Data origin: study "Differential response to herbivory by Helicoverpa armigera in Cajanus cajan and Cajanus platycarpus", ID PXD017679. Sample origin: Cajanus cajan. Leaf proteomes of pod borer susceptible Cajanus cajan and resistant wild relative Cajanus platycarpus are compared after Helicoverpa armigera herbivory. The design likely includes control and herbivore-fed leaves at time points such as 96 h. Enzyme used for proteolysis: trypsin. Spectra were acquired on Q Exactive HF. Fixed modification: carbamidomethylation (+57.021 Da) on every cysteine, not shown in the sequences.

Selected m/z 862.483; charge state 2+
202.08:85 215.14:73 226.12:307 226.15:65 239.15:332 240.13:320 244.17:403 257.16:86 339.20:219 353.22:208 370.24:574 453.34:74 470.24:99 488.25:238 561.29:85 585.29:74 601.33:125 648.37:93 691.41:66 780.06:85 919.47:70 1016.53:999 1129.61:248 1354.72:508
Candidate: QKLPQLPGTSIEGVEK
Assignment confidence: strong
Modified residues: none
Chemical formula: C76H130N20O25
Share of listed intensity explained: 75%
Backbone bonds with an ion: 6 of 15
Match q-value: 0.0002
Observed mass: 1722.951 Da
Ion assignments:
226.12	int. PQ
239.15	b2-18
240.13	b2-17
257.16	b2
339.20	int. LPQ
353.22	b3-17
370.24	b3
561.29	y5
585.29	int. PGTSIE
691.41	b6-17
919.47	y9
1016.53	y10
1129.61	y11
1354.72	y13